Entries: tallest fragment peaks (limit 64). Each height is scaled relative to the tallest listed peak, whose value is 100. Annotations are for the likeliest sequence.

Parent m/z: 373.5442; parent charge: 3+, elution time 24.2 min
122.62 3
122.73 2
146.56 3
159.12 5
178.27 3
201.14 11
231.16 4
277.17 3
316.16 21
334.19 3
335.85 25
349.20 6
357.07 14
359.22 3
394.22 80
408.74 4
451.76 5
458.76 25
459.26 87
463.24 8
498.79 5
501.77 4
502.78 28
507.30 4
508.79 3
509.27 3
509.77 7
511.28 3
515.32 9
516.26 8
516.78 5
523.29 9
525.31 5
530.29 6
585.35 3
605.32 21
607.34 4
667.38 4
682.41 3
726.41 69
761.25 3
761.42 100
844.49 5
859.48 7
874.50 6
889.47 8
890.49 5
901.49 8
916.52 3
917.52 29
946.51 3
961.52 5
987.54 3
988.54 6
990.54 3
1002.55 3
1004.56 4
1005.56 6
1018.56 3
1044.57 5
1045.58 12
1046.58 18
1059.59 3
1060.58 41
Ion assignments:
359.22 z3 +RSL
515.32 z4 +R
726.41 z6 +NP
889.47 z7 +Y
1045.58 z8 +R
523.29 z8 2+
231.16 c2 +GR
394.22 c3 +Y
605.32 c5 +NP
761.42 c6 +R
917.52 c7 +R
459.26 c7 2+
502.78 c8 2+ +S
1044.57 y8-NH3
1046.58 z8+H
916.52 c7-H
349.20 a3
Peptide: GRYNPRRSL
Confidence: confident
Other contenders: n/a
Modifications: none
Molecular formula: C47H79N19O13
Matched intensity: 61%
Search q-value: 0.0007
Protein: DNA replication licensing factor MCM7 (MCM7, P33993)
Protein positions: 493-501
Protein's organism: Homo sapiens
Order not fixed by the main ion series: N4-P5

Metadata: Derived from Homo sapiens. Recorded for this sample: clinical group: acute myeloid leukemia; extract: HLA-bound peptides (immunoprecipitation). No protease step here; the peptides were measured undigested. Precursors were fragmented using EThcD.